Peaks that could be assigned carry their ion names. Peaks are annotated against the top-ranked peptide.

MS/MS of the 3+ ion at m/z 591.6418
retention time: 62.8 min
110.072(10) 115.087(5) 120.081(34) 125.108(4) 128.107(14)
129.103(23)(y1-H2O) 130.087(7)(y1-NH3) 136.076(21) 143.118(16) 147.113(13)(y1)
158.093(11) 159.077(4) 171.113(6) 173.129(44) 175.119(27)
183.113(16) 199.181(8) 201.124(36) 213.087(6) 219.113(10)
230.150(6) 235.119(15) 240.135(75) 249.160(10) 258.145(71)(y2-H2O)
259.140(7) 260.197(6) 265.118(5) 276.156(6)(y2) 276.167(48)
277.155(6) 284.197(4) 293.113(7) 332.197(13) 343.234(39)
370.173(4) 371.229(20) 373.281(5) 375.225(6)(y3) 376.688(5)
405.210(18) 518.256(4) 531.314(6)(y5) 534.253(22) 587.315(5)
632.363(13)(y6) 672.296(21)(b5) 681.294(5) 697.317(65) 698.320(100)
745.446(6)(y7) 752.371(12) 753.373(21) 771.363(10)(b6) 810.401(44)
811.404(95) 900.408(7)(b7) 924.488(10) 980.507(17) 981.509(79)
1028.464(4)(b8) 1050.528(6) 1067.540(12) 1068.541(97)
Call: QREEEVEQLTGVVEK
Estimated probability: 90%
PTMs: none; Formula: C74H125N21O29; Monoisotopic mass: 1771.8952 Da; Precursor mass error: +4.7 ppm; Matched intensity: 14%; Bonds covered: 9 of 14; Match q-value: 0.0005; Neutral mass: 1771.904 Da; Stretches of unproven order: Q1-E5, G11-V12
Probable second peptide in the scan: ISGLIYEETR/2 at m/z 590.82, with y1 175.119, b2 201.124, y2 276.167, b4 371.229, y3 405.210, y4 534.253, y5 697.317, y6 810.401, y8 980.507, y9 1067.540

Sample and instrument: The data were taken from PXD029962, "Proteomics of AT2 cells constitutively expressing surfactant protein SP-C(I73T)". Species sampled: Mus musculus. The protease here was trypsin. The spectra come from Q Exactive HF, and fragmentation was by HCD.